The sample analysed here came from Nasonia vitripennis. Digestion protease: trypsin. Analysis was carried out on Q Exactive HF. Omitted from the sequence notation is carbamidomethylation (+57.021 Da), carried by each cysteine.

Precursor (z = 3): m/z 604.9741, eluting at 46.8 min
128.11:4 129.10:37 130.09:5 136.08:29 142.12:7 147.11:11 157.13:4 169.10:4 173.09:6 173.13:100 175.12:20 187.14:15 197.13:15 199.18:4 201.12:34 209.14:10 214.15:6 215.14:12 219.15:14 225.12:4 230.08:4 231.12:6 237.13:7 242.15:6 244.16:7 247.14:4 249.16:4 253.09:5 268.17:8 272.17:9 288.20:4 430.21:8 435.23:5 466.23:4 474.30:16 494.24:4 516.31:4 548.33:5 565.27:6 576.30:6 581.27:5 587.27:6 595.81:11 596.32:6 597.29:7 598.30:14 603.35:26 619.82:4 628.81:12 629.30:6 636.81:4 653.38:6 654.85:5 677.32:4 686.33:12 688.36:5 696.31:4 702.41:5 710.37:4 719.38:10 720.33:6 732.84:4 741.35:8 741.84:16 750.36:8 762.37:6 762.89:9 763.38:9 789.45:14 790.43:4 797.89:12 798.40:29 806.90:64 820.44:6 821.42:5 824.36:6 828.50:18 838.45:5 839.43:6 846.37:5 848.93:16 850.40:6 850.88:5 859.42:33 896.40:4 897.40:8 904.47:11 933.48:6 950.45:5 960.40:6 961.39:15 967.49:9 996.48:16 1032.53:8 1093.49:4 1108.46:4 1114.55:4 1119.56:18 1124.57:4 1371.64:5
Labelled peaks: 173.13 a2, 175.12 y1, 201.12 b2, 288.20 y2, 474.30 y4, 494.24 int(IQDH), 603.35 y5, 628.81 y11^2, 686.33 y12^2, 702.41 y6, 741.35 y13-H2O^2, 741.84 y13-NH3^2, 750.36 y13^2, 789.45 y7, 797.89 y14-H2O^2, 806.90 y14^2, 904.47 y8, 1032.53 y9, 1093.49 b10-H2O, 1119.56 y10, 1371.64 y12
Peptide matches:
1) TVIQDHSQDSVESVLR - 0.99
Molecular formula: C75H125N23O29 | Calculated monoisotopic mass: 1811.9014 Da | Error: -0.5 ppm | Cleavages seen: 13 of 15 | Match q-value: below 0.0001 | Precursor neutral mass: 1811.900 Da